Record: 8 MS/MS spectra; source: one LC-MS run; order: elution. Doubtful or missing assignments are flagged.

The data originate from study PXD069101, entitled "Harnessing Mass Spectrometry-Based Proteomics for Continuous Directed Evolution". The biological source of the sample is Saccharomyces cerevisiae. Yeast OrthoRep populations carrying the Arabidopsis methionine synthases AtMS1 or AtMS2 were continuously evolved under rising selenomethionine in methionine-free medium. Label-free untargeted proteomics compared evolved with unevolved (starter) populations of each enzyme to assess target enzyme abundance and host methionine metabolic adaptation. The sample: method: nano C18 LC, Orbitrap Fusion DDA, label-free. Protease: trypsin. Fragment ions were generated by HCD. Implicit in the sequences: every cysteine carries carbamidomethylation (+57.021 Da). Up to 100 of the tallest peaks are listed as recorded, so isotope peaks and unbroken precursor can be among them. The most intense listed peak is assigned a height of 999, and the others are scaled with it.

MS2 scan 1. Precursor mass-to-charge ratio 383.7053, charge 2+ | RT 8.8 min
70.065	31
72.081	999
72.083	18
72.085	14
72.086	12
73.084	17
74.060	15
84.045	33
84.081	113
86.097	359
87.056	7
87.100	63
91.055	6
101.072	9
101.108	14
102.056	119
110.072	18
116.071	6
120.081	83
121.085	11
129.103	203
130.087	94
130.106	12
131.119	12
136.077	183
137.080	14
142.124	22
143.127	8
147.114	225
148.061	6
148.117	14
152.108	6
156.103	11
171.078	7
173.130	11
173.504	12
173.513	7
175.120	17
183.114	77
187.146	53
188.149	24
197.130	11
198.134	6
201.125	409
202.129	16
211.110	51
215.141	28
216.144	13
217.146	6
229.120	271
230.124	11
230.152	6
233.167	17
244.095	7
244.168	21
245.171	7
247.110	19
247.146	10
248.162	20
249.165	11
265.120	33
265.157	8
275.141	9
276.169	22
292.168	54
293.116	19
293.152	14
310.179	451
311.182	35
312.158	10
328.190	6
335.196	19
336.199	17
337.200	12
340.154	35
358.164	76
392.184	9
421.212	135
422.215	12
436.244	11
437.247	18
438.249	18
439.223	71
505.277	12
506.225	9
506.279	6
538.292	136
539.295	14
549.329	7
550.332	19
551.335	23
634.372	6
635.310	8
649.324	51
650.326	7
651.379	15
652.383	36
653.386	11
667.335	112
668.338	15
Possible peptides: no confident match

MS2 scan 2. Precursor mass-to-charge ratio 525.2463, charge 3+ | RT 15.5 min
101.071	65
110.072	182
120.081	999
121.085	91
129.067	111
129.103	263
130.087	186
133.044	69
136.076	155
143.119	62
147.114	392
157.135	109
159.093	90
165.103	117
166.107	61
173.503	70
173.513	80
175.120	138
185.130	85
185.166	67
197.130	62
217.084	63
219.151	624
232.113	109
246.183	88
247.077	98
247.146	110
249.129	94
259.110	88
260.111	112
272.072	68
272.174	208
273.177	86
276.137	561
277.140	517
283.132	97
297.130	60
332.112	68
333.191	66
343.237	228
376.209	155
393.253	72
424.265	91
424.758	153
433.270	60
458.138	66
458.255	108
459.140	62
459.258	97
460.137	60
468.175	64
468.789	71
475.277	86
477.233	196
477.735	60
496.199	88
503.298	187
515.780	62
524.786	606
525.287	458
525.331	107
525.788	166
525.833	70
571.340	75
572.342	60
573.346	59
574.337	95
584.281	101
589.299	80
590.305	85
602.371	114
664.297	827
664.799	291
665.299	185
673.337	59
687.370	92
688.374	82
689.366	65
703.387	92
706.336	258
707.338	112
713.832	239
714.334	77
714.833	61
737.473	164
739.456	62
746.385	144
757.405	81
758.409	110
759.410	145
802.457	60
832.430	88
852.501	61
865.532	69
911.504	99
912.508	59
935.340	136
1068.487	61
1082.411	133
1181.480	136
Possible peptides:
#1 FVCVDCREDFVK [99%]
Formula: C68H104N18O21S2 | Bond coverage: 8 of 11 | Taxon: Saccharomyces cerevisiae
Fragment assignments:
y1	147.114
y2	246.183
y3	393.253
y3 2+	197.130
y7 2+	477.233
y8	1068.487
y9 2+	584.281
y10 2+	664.297
y11 2+	713.832
b2	247.146
b9	1181.480
y1-H2O	129.103
y1-NH3	130.087
a2	219.151
imm. F	120.081
imm. C(cam)	133.044
imm. F 13C	121.085
y7 2+ 13C	477.735
y10 2+ 13C	664.799
y10 2+ 13C2	665.299
y11 2+ 13C	714.334
y11 2+ 13C2	714.833

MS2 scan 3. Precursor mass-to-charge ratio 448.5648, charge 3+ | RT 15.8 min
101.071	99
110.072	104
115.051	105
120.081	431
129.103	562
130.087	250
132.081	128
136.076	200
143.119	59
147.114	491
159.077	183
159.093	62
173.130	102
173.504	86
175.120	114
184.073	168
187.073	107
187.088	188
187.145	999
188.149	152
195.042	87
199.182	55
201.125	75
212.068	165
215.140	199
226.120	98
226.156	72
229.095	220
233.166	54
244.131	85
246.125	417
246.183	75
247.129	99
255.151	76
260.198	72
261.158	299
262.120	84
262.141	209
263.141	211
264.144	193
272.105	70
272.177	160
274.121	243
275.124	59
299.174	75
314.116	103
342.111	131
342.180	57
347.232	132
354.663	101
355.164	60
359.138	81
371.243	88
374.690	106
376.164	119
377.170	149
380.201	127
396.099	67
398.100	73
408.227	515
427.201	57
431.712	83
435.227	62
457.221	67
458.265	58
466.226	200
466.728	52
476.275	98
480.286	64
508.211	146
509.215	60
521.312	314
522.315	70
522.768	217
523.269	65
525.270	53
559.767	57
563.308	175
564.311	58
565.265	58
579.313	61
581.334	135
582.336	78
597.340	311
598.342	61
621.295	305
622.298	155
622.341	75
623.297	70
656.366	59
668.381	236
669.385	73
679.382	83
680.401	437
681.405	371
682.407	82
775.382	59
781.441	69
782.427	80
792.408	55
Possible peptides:
#1 DALLGDHSNFVR [90%]
Formula: C58H90N18O19 | Bond coverage: 6 of 11 | Taxon: Saccharomyces cerevisiae
Fragment assignments:
y1	175.120
y5	622.341
y6 2+	380.201
y8 2+	466.226
y9 2+	522.768
y10 2+	579.313
b2	187.073
y8-H2O 2+	457.221
a2	159.077
imm. H	110.072
imm. F	120.081
y8 2+ 13C	466.728
y9 2+ 13C	523.269

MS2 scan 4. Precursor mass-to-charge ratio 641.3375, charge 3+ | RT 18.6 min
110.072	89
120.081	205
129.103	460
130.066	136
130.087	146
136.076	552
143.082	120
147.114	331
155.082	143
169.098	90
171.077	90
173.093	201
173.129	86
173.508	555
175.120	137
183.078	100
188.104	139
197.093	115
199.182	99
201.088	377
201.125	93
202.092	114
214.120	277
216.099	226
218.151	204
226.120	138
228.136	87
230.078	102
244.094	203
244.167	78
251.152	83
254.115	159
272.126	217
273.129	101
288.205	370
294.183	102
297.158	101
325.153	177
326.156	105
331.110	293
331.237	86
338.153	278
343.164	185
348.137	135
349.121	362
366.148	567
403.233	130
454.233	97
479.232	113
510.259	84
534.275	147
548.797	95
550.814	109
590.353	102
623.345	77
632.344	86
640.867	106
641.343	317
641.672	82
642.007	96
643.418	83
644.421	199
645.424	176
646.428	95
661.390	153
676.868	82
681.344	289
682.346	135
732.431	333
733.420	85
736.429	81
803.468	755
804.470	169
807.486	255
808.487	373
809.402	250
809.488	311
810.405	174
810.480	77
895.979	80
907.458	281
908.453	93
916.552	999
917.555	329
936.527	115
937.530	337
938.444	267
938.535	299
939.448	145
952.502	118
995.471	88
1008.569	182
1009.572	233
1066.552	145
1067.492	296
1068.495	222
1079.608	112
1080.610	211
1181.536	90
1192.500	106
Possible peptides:
#1 MTSHLFGLKPNDTVSFK [90%]
Formula: C87H136N22O25S | Bond coverage: 5 of 16 | Taxon: Saccharomyces cerevisiae
Fragment assignments:
y1	147.114
y2	294.183
y8	907.458
y8 2+	454.233
y12 2+	676.868
y16 2+	895.979
y1-H2O	129.103
y1-NH3	130.087
imm. H	110.072
imm. F	120.081
y8 13C	908.453

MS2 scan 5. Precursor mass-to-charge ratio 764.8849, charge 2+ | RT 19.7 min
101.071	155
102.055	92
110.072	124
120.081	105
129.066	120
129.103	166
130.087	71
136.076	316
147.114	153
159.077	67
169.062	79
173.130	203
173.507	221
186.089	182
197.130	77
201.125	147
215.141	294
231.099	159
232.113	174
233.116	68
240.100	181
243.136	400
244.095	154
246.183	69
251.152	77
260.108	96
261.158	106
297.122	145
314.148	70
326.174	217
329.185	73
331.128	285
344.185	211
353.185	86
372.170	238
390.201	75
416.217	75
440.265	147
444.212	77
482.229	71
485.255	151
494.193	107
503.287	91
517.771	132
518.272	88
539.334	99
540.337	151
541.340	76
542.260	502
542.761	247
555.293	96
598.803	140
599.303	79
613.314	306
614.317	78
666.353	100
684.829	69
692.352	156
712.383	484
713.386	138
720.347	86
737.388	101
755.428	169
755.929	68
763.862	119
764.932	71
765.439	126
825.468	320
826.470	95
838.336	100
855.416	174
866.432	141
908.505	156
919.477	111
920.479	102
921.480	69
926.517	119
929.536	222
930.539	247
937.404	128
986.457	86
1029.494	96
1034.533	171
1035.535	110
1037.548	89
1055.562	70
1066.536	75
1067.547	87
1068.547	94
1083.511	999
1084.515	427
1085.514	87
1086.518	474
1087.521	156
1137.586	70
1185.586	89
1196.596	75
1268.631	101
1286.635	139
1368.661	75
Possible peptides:
#1 LETVGYEAYLENK [99%]
Formula: C69H105N15O24 | Bond coverage: 11 of 12 | Taxon: Saccharomyces cerevisiae
Fragment assignments:
y1	147.114
y2	261.158
y3	390.201
y4	503.287
y5	666.353
y6	737.388
y7	866.432
y8	1029.494
y9	1086.518
y10	1185.586
y11	1286.635
b2	243.136
b3	344.185
y1-H2O	129.103
y1-NH3	130.087
y11-H2O	1268.631
b3-H2O	326.174
a2	215.141
imm. E	102.055
imm. Y	136.076
y9 13C	1087.521

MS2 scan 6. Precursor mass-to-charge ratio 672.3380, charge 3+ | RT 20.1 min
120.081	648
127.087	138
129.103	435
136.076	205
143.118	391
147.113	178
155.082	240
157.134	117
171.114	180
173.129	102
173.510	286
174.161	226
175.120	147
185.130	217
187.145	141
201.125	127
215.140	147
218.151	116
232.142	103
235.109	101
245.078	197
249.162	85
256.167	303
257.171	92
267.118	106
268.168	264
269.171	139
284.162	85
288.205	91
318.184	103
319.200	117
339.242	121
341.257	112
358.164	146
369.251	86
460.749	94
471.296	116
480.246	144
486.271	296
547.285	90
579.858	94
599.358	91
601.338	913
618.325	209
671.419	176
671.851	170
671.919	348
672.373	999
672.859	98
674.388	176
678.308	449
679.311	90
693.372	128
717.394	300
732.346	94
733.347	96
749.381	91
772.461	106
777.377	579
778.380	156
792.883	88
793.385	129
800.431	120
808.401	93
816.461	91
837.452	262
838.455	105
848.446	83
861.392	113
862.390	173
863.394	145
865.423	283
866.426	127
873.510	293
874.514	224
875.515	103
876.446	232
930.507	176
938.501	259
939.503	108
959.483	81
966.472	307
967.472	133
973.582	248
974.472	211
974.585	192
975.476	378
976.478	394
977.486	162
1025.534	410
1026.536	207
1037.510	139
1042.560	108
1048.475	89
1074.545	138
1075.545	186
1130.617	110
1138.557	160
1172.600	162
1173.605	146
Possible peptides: unidentified

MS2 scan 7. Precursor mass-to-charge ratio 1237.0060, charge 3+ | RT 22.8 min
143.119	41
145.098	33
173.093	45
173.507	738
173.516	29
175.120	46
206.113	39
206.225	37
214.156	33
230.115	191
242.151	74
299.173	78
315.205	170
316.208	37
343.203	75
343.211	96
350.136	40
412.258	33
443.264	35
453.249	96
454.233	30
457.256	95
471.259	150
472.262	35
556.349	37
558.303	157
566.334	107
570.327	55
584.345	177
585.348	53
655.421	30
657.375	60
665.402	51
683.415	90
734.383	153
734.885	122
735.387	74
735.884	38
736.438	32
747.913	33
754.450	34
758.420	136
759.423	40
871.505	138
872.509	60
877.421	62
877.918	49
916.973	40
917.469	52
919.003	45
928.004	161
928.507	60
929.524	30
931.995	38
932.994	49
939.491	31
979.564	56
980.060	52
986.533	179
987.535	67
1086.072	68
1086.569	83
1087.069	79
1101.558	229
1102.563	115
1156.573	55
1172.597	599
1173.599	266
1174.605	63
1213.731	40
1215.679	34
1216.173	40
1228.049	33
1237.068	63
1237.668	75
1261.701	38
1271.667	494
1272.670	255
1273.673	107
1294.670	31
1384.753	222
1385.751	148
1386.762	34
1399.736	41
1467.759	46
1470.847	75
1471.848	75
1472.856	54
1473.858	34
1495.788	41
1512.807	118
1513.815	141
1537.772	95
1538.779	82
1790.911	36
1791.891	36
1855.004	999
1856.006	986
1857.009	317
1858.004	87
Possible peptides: no peptide assigned

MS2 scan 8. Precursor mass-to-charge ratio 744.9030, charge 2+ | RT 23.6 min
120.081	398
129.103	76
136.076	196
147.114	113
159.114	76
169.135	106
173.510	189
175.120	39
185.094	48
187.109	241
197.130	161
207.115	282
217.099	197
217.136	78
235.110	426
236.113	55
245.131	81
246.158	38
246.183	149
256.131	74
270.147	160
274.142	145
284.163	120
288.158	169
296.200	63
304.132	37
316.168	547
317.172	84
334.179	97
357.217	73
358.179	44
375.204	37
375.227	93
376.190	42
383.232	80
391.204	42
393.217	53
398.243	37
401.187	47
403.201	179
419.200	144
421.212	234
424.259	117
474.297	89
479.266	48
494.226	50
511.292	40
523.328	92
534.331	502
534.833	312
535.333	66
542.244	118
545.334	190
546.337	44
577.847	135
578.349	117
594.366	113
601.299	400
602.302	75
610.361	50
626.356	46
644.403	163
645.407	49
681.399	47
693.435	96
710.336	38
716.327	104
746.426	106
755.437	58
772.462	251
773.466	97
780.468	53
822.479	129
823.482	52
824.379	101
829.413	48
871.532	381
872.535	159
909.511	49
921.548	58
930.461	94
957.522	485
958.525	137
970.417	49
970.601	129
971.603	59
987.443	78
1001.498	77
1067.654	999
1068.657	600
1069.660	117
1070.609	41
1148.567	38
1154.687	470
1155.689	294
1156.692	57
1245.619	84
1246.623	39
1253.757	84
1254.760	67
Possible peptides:
#1 SSLMIPNPQQFVK [90%]
Formula: C67H109N17O19S | Bond coverage: 5 of 12 | Taxon: Saccharomyces cerevisiae
Fragment assignments:
y1	147.114
y2	246.183
y8	957.522
y8 2+	479.266
y9	1070.609
b3	288.158
b4	419.200
y1-H2O	129.103
b3-H2O	270.147
b4-H2O	401.187
a4	391.204
imm. F	120.081
y8 13C	958.525